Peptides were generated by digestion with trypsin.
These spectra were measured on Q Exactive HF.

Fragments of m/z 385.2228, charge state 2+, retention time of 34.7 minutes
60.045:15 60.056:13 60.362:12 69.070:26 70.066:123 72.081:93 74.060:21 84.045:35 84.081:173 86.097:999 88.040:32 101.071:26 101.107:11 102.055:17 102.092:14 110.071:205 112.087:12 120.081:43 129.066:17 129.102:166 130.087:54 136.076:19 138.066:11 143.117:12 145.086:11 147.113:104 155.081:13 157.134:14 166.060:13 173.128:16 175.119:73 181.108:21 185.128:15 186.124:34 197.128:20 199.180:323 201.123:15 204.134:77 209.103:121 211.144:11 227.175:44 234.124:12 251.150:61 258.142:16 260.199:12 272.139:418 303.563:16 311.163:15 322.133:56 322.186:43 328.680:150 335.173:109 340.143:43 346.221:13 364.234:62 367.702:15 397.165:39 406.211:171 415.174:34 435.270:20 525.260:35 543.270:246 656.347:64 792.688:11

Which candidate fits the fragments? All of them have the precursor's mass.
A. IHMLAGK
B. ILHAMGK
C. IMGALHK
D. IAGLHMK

Answer: B

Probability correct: 0.99
Peak assignments: {"84.081": "imm(K-NH3)", "86.097": "imm(L/I)", "101.107": "imm(K)", "110.071": "imm(H)", "129.102": "y1-H2O", "130.087": "y1-NH3", "147.113": "y1", "181.108": "internal HA-CO", "186.124": "y2-H2O", "199.180": "a2", "204.134": "y2", "209.103": "internal HA", "227.175": "b2", "251.150": "internal LH", "272.139": "y5²⁺", "322.186": "internal LHA", "328.680": "y6²⁺", "335.173": "y3", "340.143": "internal HAM", "346.221": "b3-H2O", "364.234": "b3", "397.165": "internal HAMG", "406.211": "y4", "435.270": "b4", "543.270": "y5", "656.347": "y6"}